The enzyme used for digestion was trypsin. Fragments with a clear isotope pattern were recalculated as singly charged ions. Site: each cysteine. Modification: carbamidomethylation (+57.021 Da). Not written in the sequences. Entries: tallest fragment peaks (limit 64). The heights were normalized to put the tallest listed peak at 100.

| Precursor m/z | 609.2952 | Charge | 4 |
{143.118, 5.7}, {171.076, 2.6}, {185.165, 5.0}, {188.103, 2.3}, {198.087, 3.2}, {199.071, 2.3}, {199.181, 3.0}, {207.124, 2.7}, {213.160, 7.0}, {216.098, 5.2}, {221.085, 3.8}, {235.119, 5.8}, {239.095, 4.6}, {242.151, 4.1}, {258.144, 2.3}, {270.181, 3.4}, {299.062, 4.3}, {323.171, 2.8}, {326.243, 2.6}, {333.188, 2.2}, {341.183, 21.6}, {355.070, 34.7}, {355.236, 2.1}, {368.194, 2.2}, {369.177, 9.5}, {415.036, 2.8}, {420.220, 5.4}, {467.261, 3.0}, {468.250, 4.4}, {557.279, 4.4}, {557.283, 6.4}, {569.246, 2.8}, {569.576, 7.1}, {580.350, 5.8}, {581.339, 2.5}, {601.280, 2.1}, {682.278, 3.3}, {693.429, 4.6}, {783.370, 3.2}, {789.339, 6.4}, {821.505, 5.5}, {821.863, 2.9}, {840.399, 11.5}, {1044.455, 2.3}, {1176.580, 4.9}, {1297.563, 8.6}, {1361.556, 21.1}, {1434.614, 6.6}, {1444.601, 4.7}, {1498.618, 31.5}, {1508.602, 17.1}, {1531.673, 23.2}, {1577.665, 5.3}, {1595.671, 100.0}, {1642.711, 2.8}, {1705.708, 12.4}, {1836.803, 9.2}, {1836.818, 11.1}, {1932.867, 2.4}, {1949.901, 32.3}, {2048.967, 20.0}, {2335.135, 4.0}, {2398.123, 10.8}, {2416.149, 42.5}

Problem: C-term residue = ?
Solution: Arginine (R).

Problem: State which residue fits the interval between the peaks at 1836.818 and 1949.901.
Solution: Taking the difference yields 113.083, in agreement with leucine or isoleucine (L/I), residue mass 113.084.

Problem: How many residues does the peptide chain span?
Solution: It contains 23 residues.

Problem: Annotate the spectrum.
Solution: 333.188 = y_3 +SAR, 420.220 = y_4 +S, 557.279 = y_5 +H, 783.370 = y_7 +PE, 840.399 = y_8 +G, 1044.455 = y_10 +GM(ox), 1361.556 = y_13 +GME, 1498.618 = y_14 +H, 1595.671 = y_15 +P, 1836.818 = y_17 +LQ, 1949.901 = y_18 +L, 2048.967 = y_19 +V, 216.098 = b_2 +QS, 1297.563 = y_13-CH4SO, 1434.614 = y_14-CH4SO, 1531.673 = y_15-CH4SO, 1577.665 = y_15-H2O, 789.339 = y_15-H2O++, 1705.708 = y_16-H2O, 1932.867 = y_18-NH3, 198.087 = b_2-H2O, 199.071 = b_2-NH3, 368.194 = b_4-H2O, 369.177 = b_4-NH3, 467.261 = b_5-H2O, 468.250 = b_5-NH3, 580.350 = b_6-H2O, 693.429 = b_7-H2O, 188.103 = a_2, 185.165 = internal-IV-CO, 207.124 = internal-PH-CO, 213.160 = internal-IV, 235.119 = internal-PH, 242.151 = internal-LQ, 258.144 = internal-SGI, 270.181 = internal-GIV, 326.243 = internal-IVL, 355.236 = internal-LLQ

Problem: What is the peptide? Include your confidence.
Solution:
1. QSGIVLLQPHGMEGM(ox)GPEHSSAR	0.95

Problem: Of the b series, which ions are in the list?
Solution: b2.

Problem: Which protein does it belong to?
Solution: 2-oxoglutarate dehydrogenase, mitochondrial (LOC113495459, A0A7E5VP95, Trichoplusia ni), residues 783 to 805.

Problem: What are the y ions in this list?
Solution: y3, y4, y5, y7, y8, y10, y13, y14, y15, y17, y18 and y19.

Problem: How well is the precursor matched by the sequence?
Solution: The error is -0.5 ppm relative to the theoretical m/z of 609.2955.